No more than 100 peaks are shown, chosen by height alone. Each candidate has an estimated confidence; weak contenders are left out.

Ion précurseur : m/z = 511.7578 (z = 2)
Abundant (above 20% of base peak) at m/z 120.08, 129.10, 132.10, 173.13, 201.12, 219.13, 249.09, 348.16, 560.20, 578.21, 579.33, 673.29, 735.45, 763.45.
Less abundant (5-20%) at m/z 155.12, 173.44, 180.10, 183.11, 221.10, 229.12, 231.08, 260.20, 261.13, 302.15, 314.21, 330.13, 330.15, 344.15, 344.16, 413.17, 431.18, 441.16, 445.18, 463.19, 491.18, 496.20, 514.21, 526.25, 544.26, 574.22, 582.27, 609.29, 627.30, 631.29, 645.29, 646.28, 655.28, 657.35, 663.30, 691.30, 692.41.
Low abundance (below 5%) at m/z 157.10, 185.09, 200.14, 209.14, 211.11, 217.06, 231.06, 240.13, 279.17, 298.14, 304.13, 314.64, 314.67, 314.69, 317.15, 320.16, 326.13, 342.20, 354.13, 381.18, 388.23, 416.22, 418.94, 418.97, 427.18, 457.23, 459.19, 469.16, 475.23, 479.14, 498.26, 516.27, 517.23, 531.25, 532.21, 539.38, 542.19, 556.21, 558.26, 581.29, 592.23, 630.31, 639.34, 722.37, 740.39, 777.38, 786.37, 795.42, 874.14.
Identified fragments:
y2+: 219.13
y1+: 132.10
b5+: 578.21
b6-H2O+: 673.29
y2-H2O+: 201.12
b2+: 249.09
b5-H2O+: 560.20
b3+: 348.16
int DDL: 344.15
a6+: 663.30
b4+: 463.19
int VDD: 330.13
b2-H2O+: 231.08
y3-H2O+: 314.21
b6+: 691.30
b6-CH4SO+: 627.30
y6-H2O+: 657.35
b3-H2O+: 330.15
a2+: 221.10
int TVDD: 431.18
b4-H2O+: 445.18
b5-CH4SO+: 514.21
int DL: 229.12
int DLL: 342.20
int DDLL: 457.23
b7-CH4SO+: 740.39
b7-H2O+: 786.37
int DD: 231.06
a3+: 320.16
b2-CH4SO+: 185.09
Peptide call: M[Oxidation]TVDDLLSL (confidence 99%)
Chemical formula: C43H75N9O17S
Share of listed intensity explained: 53%
Bond coverage: 7 of 8
Protein: Liprin-beta-1 (PPFIBP1, Q86W92)
Residues: 753-761
Species: Homo sapiens
Neutral mass: 1021.501 Da

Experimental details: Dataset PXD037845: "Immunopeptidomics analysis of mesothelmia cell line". The sample analysed here came from Homo sapiens. The samples were not digested with a protease. Acquired on Orbitrap Fusion.